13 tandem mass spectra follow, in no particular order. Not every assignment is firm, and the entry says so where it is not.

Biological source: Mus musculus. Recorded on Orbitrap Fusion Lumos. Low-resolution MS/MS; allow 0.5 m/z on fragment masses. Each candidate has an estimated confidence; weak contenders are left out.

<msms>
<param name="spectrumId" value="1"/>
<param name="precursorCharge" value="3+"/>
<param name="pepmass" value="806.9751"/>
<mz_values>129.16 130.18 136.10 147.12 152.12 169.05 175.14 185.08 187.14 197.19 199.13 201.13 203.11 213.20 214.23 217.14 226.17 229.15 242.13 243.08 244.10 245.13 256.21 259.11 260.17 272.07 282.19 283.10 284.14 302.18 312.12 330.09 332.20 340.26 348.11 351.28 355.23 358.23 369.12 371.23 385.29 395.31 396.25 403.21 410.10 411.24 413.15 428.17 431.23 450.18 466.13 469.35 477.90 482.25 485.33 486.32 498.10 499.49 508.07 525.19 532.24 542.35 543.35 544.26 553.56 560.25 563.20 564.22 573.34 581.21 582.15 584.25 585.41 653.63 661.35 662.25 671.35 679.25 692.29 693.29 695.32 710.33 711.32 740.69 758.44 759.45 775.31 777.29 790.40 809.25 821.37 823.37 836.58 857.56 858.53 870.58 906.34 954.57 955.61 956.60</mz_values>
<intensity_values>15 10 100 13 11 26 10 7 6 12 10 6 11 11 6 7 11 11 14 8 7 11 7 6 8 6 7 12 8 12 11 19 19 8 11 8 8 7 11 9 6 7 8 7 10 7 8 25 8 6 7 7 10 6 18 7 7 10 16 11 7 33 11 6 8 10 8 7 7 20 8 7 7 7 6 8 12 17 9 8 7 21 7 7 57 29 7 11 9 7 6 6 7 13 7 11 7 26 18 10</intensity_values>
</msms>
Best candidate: SDVEEPDS[Phospho]S[Phospho]DDEPVSEGPQLK
P(correct): 99%
Peak identities: 758.44 y7, 542.35 y5, 759.45 y7 isotope, 954.57 y9, 955.61 y9 isotope, 485.33 y4, 129.16 y1-H2O, 147.12 y1, 857.56 y8, 302.18 b3, 671.35 y6, 543.35 y5 isotope, 203.11 b2, 175.14 a2, 477.90 y9²⁺, 560.25 b5, 371.23 y3-NH3, 431.23 b4, 413.15 b4-H2O, 260.17 y2, 185.08 b2-H2O, 775.31 y14-H3PO4²⁺, 486.32 y4 isotope, 858.53 y8 isotope

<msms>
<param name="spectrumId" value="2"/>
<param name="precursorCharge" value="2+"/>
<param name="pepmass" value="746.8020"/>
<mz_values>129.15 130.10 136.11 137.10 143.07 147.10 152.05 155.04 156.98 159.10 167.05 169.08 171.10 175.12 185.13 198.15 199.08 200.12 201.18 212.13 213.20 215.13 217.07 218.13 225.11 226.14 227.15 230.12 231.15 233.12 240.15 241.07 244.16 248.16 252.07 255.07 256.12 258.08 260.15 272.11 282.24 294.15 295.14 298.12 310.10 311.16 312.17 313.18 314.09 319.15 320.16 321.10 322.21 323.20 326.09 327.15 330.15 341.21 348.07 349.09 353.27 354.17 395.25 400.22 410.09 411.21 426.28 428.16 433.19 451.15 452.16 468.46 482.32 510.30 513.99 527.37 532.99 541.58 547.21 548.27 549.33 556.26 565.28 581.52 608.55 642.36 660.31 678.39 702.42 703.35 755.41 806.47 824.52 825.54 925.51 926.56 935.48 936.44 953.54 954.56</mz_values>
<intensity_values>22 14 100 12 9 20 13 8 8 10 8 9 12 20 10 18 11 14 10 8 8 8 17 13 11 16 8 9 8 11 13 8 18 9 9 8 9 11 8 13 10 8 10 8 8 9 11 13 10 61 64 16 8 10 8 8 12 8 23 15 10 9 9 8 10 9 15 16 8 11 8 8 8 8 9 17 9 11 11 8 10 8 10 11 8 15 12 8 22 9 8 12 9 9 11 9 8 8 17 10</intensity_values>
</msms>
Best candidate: no reliable match

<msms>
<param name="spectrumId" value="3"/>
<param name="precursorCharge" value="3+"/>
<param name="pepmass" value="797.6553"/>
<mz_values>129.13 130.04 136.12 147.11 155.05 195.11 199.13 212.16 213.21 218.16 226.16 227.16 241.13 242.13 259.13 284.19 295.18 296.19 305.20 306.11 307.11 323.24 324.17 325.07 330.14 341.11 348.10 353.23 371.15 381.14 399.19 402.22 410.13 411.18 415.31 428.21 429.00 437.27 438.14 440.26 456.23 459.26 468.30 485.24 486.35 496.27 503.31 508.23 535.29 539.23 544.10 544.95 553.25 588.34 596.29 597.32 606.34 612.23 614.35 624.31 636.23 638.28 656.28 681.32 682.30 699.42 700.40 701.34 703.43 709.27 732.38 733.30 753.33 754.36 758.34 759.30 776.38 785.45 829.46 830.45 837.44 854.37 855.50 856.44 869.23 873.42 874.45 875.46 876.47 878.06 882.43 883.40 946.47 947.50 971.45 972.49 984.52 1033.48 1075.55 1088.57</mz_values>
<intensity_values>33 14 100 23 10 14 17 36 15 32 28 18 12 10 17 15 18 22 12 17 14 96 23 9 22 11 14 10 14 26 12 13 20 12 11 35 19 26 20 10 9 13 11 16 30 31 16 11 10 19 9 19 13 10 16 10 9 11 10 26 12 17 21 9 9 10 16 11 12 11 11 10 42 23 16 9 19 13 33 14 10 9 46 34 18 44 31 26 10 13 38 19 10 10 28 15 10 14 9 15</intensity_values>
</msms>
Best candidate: no peptide assigned

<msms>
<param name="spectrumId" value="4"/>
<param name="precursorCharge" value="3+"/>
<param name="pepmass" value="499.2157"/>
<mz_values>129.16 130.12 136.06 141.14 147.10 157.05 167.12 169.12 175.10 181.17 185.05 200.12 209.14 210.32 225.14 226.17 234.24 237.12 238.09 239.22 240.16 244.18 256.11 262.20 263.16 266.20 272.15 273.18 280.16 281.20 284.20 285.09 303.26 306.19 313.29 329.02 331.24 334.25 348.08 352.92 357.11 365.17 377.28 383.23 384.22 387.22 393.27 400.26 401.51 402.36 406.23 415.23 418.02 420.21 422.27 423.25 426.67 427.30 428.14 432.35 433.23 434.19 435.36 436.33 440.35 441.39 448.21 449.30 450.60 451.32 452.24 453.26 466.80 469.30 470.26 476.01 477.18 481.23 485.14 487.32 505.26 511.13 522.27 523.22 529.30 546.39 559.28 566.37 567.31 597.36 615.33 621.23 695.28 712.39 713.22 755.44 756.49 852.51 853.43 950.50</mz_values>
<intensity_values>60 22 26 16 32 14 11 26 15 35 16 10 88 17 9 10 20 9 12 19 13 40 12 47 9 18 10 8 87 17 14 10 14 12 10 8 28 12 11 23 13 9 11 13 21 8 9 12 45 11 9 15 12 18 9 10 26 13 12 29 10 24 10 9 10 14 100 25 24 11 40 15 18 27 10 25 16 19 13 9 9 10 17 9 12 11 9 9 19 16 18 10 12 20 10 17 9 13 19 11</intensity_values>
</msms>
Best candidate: HAAPAPS[Phospho]AKSS[Phospho]PSK
P(correct): 60%
Could also be: HAAPAPSAKS[Phospho]S[Phospho]PSK (20%); HAAPAPS[Phospho]AKS[Phospho]SPSK (15%)
Peak identities (first sequence): 448.21 b5, 209.14 b2, 280.16 b3, 129.16 y1-H2O, 262.20 b3-H2O or y7³⁺, 244.18 y5-H3PO4²⁺, 181.17 a2, 147.10 y1, 331.24 y3, 449.30 b5 isotope, 712.39 b7, 234.24 y2, 853.43 y8-H3PO4, 481.23 y4-NH3, 400.26 y4-H3PO4, 377.28 b4, 950.50 y9-H3PO4, 713.22 b7 isotope, 487.32 y5-H3PO4

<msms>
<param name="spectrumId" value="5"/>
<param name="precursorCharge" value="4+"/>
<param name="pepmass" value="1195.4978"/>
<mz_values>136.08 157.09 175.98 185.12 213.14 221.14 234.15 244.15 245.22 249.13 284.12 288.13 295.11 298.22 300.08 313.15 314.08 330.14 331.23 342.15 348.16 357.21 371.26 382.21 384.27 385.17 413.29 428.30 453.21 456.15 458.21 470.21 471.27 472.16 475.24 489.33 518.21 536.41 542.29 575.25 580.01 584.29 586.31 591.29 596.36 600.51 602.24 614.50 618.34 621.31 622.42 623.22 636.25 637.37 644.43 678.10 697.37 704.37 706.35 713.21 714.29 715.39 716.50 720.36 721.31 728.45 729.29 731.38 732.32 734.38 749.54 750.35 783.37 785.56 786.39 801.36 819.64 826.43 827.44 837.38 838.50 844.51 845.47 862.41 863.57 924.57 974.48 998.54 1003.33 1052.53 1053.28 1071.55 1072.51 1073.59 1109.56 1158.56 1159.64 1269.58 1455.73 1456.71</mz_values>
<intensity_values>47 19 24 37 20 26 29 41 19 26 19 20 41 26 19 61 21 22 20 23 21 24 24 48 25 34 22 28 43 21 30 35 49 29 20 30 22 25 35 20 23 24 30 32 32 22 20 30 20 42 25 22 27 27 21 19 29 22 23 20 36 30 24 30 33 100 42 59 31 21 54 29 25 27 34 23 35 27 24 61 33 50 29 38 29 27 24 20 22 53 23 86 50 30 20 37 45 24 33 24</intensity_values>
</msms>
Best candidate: unknown

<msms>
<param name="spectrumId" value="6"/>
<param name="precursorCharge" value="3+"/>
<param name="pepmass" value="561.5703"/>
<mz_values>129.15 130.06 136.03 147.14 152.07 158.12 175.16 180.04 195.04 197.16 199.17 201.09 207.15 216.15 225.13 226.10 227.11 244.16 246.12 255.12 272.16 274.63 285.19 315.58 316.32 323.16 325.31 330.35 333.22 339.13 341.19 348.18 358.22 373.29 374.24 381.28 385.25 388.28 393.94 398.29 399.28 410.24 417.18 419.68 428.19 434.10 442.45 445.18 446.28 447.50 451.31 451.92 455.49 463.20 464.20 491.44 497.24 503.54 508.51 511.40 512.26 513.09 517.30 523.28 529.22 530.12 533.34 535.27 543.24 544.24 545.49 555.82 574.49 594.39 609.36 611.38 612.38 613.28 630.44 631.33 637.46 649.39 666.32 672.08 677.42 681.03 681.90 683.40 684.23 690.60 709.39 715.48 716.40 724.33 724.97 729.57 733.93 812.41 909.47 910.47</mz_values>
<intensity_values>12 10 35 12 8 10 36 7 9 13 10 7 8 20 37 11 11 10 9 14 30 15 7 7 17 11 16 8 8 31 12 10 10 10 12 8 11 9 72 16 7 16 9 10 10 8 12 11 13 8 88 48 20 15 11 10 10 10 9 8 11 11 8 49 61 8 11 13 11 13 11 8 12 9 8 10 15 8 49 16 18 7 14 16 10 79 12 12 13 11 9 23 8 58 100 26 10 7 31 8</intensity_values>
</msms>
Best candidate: HSSGS[Phospho]MDDRPSISAR
P(correct): 60%
Could also be: HSS[Phospho]GSMDDRPSISAR (35%)
Peak identities (first sequence): 451.31 y8²⁺, 681.03 y13-H3PO4²⁺, 393.94 y7²⁺, 529.22 precursor-H3PO4³⁺, 724.33 y14-H3PO4²⁺, 630.44 y6, 225.13 b2, 175.16 y1, 631.33 y6 isotope, 197.16 a2, 446.28 y4, 574.49 y10²⁺, 533.34 y5, 246.12 y2, 333.22 y3, 207.15 b2-H2O, 555.82 precursor-H2O³⁺, 285.19 b6-H3PO4²⁺

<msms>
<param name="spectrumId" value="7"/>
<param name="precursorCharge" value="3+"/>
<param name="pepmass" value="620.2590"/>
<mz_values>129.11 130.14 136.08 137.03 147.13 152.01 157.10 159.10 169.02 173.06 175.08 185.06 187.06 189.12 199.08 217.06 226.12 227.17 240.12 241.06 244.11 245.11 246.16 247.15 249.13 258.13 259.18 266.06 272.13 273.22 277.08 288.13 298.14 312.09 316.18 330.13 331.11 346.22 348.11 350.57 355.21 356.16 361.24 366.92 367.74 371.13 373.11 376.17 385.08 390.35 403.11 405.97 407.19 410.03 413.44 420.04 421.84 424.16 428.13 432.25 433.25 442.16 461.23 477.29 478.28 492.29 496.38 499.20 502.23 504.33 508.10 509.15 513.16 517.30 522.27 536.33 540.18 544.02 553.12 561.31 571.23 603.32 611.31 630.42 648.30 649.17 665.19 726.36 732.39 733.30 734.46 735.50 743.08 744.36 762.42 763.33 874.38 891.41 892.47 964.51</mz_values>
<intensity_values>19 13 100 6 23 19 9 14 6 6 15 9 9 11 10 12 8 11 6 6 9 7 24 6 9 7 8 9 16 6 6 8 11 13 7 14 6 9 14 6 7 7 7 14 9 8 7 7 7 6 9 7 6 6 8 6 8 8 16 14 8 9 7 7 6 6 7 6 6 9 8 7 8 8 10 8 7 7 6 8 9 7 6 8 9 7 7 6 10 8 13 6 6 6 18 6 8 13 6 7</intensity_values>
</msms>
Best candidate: VSEEDQS[Phospho]LENSEADVK
P(correct): 85%
Could also be: VS[Phospho]EEDQSLENSEADVK (15%)
Peak identities (first sequence): 246.16 y2, 147.13 y1, 129.11 y1-H2O, 762.42 y7, 432.25 y4, 159.10 a2, 891.41 y8, 298.14 b3-H2O, 648.30 y6, 187.06 b2, 288.13 a3, 561.31 y5, 361.24 y3, 316.18 b3, 744.36 y7-H2O, 892.47 y8 isotope

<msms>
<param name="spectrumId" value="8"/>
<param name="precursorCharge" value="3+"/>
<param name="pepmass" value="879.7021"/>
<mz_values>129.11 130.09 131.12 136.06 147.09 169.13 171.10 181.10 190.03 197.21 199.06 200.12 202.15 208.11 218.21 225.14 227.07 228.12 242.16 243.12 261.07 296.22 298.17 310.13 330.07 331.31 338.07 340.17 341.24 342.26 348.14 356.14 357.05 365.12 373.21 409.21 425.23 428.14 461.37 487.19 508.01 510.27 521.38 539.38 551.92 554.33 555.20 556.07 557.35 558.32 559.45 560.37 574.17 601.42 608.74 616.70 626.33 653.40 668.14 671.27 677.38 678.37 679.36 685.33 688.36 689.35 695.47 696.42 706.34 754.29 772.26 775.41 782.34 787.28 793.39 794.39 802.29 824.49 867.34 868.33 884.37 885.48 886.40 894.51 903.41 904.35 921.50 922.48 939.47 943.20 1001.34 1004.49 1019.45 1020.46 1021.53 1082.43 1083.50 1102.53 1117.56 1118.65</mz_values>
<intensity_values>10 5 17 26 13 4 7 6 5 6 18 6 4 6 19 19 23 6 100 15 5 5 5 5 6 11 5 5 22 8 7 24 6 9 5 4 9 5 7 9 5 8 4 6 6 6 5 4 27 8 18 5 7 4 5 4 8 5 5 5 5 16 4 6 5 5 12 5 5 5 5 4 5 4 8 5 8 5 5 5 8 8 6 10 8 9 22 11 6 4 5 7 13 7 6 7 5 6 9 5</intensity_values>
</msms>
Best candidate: LQVPTPEEMSNLT[Phospho]PES[Phospho]S[Phospho]PELAK
P(correct): 75%
Could also be: LQVPTPEEMS[Phospho]NLTPES[Phospho]S[Phospho]PELAK (15%); LQVPT[Phospho]PEEMSNLTPES[Phospho]S[Phospho]PELAK (5%)
Peak identities (first sequence): 242.16 b2, 557.35 y5, 341.24 b3, 218.21 y2, 225.14 b2-NH3, 559.45 y9²⁺, 147.09 y1, 1019.45 y9-H3PO4, 331.31 y3, 129.11 y1-H2O, 894.51 b8, 1117.56 y9, 510.27 y9-H3PO4²⁺, 626.33 y6-H3PO4, 558.32 y5 isotope, 793.39 y7-H3PO4, 1118.65 y9 isotope, 794.39 y7-H3PO4 isotope, 521.38 b5-H2O

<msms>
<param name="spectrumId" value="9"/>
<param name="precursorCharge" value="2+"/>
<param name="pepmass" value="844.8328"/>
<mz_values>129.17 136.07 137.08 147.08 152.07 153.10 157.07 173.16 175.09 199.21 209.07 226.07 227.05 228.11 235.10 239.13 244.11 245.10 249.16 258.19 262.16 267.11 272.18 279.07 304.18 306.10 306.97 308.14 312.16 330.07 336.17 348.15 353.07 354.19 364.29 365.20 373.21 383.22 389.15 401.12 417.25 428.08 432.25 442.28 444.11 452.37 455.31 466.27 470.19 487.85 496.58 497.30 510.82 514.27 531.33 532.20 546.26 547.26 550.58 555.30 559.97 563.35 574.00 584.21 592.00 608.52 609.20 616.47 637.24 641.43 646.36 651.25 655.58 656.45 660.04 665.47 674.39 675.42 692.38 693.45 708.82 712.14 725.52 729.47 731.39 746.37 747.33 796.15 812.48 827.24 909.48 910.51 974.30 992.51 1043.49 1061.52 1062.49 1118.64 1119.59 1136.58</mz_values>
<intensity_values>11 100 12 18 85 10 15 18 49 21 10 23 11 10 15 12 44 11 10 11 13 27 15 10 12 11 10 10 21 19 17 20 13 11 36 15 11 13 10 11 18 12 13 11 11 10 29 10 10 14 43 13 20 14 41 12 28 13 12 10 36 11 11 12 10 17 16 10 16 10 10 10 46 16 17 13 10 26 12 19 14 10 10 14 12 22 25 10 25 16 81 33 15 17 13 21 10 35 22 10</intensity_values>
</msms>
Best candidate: SSSLGS[Phospho]T[Phospho]PHEELER
P(correct): 90%
Peak identities: 909.48 y7, 175.09 y1 or b2, 244.11 b3-H2O, 910.51 y7 isotope, 546.26 y4, 675.42 y5, 812.48 y6, 417.25 y3, 147.08 a2, 992.51 y8-H3PO4, 157.07 b2-H2O or y1-H2O, 432.25 b5, 262.16 b3, 547.26 y4 isotope, 304.18 y2

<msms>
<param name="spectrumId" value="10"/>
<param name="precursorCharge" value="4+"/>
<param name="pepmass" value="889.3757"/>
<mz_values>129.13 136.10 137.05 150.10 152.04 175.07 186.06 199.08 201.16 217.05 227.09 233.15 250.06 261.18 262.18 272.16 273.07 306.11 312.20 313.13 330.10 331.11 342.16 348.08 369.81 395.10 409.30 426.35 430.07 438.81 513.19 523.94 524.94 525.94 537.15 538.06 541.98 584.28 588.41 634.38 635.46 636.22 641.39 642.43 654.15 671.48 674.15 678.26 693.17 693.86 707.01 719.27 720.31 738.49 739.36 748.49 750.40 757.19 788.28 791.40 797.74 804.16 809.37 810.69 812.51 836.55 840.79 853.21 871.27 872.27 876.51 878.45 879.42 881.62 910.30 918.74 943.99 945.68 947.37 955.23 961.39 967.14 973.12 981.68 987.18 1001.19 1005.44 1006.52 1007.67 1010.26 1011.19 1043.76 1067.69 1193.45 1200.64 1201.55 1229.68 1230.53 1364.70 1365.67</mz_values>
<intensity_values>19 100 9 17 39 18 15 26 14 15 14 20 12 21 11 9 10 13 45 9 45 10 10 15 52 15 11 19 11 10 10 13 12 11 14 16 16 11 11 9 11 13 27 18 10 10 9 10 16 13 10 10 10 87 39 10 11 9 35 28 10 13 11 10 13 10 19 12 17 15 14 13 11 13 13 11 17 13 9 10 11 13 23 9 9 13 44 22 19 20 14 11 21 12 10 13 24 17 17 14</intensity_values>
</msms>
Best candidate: ESLLS[Phospho]GEGKGS[Phospho]TDDEAEDSRPNSGTHPGASPGPR
P(correct): 40%
Could also be: ESLLSGEGKGS[Phospho]T[Phospho]DDEAEDSRPNSGTHPGASPGPR (25%); ESLLS[Phospho]GEGKGST[Phospho]DDEAEDSRPNSGTHPGASPGPR (25%)
Peak identities (first sequence): 738.49 y8, 369.81 y8²⁺, 312.20 b3-H2O or y3-NH3, 330.10 b3, 739.36 y8 isotope, 788.28 y16²⁺, 641.39 y7, 199.08 b2-H2O, 1067.69 y21²⁺, 1010.26 y20²⁺, 426.35 y4, 175.07 y1, 217.05 b2, 945.68 y19²⁺, 910.30 y18²⁺, 409.30 y4-NH3, 584.28 y6, 513.19 y5, 272.16 y2

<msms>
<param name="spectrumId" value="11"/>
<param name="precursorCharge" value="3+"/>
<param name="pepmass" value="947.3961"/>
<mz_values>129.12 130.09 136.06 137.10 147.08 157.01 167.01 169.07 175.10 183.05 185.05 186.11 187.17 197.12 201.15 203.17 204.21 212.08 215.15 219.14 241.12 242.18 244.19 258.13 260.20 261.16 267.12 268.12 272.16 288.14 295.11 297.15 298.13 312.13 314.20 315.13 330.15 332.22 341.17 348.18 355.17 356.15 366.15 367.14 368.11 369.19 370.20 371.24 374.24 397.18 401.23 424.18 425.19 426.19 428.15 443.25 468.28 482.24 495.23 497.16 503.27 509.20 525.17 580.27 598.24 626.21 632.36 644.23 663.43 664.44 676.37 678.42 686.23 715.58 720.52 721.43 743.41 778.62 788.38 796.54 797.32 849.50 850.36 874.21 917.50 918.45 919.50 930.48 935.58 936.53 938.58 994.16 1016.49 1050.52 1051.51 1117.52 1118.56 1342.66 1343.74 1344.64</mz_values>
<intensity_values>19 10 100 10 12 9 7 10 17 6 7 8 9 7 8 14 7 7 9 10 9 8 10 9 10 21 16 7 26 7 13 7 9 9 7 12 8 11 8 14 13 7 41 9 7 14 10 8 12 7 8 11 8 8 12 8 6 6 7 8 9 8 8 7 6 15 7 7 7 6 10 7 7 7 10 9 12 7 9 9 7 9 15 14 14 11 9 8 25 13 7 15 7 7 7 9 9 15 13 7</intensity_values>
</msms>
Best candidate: SDYMEIQEGVNNS[Phospho]NEDFREENLK
P(correct): 99%
Peak identities: 136.06 imm Y, 366.15 b3, 935.58 y7, 129.12 y1-H2O, 175.10 a2, 626.21 b5, 850.36 b7-NH3, 917.50 y7-H2O, 348.18 b3-H2O, 203.17 b2, 936.53 y7 isotope, 374.24 y3, 147.08 y1, 260.20 y2, 367.14 b3 isotope, 503.27 y4, 788.38 y6, 497.16 b4, 632.36 y5, 185.05 b2-H2O, 938.58 y16-H3PO4²⁺, 1051.51 y17²⁺, 1050.52 y8, 598.24 a5, 468.28 y7²⁺

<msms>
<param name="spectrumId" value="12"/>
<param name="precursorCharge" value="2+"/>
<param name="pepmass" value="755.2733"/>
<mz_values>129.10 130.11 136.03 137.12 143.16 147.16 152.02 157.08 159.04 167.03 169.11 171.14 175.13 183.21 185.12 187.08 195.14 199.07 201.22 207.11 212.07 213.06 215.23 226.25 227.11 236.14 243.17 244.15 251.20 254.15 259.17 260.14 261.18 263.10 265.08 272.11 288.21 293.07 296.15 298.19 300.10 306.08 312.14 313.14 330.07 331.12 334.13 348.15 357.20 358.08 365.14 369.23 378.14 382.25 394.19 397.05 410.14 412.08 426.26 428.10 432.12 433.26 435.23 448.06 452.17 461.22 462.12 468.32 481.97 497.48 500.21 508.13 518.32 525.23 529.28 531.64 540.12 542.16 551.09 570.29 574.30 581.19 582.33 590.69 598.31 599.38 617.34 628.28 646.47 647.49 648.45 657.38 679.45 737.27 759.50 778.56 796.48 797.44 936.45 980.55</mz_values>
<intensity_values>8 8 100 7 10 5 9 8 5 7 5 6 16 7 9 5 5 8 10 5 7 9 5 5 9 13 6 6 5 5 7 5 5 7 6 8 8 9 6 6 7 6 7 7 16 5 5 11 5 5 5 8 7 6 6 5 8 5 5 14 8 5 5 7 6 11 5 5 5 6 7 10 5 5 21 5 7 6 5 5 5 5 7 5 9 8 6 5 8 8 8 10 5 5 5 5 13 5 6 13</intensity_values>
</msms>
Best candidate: S[Phospho]PS[Phospho]PSPTS[Phospho]PGSLR
P(correct): 70%
Could also be: S[Phospho]PSPS[Phospho]PTS[Phospho]PGSLR (10%); SPS[Phospho]PS[Phospho]PTS[Phospho]PGSLR (10%)
Peak identities (first sequence): 529.28 y5, 175.13 y1, 980.55 y10-H3PO4, 796.48 y8-H3PO4, 598.31 y6-H3PO4, 432.12 b3 or y4, 157.08 y1-H2O, 288.21 y2, 167.03 b2-H3PO4, 265.08 b2, 334.13 b3-H3PO4, 518.32 b5-H3PO4

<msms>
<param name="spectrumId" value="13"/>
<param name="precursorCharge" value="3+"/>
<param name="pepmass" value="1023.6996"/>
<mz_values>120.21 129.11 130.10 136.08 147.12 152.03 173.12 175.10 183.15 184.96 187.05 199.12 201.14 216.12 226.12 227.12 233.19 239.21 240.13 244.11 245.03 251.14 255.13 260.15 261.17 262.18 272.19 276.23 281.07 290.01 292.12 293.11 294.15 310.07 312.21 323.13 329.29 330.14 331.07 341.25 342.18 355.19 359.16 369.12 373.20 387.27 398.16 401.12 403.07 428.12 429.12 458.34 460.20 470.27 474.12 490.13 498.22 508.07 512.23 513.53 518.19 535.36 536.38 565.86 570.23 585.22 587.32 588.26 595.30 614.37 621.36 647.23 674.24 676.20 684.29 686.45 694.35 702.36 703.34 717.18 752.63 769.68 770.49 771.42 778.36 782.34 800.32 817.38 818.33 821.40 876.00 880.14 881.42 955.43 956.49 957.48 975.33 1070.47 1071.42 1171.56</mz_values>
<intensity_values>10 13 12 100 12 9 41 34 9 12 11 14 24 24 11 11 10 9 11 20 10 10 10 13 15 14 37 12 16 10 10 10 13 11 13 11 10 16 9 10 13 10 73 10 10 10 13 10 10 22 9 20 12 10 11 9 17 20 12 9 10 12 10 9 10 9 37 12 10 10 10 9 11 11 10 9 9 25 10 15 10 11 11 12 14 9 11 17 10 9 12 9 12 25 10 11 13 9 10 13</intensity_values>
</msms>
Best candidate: SISQS[Phospho]STDSYSSAASYT[Phospho]DSS[Phospho]DDEVSPR
P(correct): 15%
Could also be: SIS[Phospho]QSSTDSYSSAASYT[Phospho]DSS[Phospho]DDEVSPR (15%); SISQSS[Phospho]TDSYSSAASYT[Phospho]DSS[Phospho]DDEVSPR (10%); SISQSSTDS[Phospho]YSSAASYT[Phospho]DSS[Phospho]DDEVSPR (5%)
Peak identities (first sequence): 136.08 imm Y, 359.16 y3, 173.12 a2, 272.19 y2, 587.32 y5, 175.10 y1, 702.36 y6, 201.14 b2, 458.34 y4, 817.38 y7, 260.15 a3, 342.18 y3-NH3, 588.26 y5 isotope, 800.32 y7-NH3 or y13-H2O²⁺, 341.25 y3-H2O, 703.34 y6 isotope, 1071.42 y9, 818.33 y7 isotope, 255.13 y2-NH3, 183.15 b2-H2O